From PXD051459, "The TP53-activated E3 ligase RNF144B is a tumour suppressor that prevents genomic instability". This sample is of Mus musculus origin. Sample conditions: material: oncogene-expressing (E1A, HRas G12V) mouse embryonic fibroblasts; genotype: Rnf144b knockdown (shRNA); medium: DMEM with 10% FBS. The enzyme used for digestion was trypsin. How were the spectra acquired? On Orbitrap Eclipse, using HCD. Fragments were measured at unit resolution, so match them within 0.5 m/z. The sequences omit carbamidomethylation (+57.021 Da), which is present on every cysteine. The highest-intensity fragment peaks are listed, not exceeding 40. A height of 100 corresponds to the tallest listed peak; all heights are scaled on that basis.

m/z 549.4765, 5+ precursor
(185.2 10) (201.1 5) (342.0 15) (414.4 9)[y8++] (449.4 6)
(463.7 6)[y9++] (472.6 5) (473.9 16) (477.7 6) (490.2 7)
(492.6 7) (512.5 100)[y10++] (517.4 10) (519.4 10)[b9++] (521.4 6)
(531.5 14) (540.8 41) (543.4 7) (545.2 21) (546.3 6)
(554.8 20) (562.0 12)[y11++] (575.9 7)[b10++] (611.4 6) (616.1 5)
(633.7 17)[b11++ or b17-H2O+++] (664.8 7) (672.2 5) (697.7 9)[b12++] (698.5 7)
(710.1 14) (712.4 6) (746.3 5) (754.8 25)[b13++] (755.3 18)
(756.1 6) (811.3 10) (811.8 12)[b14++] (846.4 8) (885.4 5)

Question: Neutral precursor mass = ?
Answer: M = (m/z − 1.00728) × 5 = 2742.346 Da.

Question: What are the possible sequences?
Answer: AREDHQGENLDENLVPVAAAEGRPR, 0.99

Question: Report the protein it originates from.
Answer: E3 ubiquitin-protein ligase AMFR (Amfr, Q9R049), residues 390 to 414.

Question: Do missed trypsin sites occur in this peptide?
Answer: 1 found, after R2.

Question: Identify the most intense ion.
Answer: The ion observed at m/z 512.5 is y10++. It represents the last 10 residues (PVAAAEGRPR), charge 2+.